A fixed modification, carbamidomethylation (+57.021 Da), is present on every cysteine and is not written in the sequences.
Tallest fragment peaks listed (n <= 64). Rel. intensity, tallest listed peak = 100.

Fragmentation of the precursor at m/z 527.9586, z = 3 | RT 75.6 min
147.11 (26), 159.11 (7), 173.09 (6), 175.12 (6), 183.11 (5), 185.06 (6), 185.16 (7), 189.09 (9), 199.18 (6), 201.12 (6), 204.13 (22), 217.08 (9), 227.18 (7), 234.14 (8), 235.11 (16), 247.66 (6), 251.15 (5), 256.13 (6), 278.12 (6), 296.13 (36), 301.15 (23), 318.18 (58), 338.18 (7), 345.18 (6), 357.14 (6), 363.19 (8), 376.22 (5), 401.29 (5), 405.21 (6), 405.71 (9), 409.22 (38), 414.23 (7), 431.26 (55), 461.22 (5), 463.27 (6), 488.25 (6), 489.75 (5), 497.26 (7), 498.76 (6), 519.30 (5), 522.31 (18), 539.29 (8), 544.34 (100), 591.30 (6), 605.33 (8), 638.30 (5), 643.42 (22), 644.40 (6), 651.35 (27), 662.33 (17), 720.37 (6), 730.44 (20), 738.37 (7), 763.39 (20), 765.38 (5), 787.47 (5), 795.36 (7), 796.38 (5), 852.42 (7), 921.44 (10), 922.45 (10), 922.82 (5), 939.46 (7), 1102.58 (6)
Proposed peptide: ASHLLESNSVLLNGK, 99%
Modified residues: none; Formula: C68H116N20O23; Error: +1.1 ppm; Share of listed intensity explained: 66%; Bonds covered: 12 of 14; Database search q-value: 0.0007; Source protein: Pseudouridine synthase (rluD, Q6MGX8); Order not shown by the fragments: A1-H3
Assigned peaks: 544.34 -> y5, 318.18 -> y3, 431.26 -> y4, 409.22 -> b4, 296.13 -> b3, 651.35 -> b6, 147.11 -> y1, 301.15 -> y3-NH3, 643.42 -> y6, 204.13 -> y2, 730.44 -> y7, 522.31 -> b5, 921.44 -> b9-H2O, 189.09 -> internal ES-CO, 217.08 -> internal ES, 738.37 -> b7, 414.23 -> y4-NH3, 852.42 -> b8, 939.46 -> b9, 338.18 -> internal SHL, 227.18 -> internal LL, 278.12 -> b3-H2O, 199.18 -> internal LL-CO, 720.37 -> b7-H2O, 461.22 -> b9-H2O 2+, 251.15 -> internal HL

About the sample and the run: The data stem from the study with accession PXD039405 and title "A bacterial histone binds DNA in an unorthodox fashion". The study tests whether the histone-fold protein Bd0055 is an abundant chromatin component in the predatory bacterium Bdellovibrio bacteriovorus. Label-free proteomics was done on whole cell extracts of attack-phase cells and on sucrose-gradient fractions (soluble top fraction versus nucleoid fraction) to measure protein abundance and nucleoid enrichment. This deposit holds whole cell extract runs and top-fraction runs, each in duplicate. The peptides result from digestion with trypsin. Acquired with HCD fragmentation.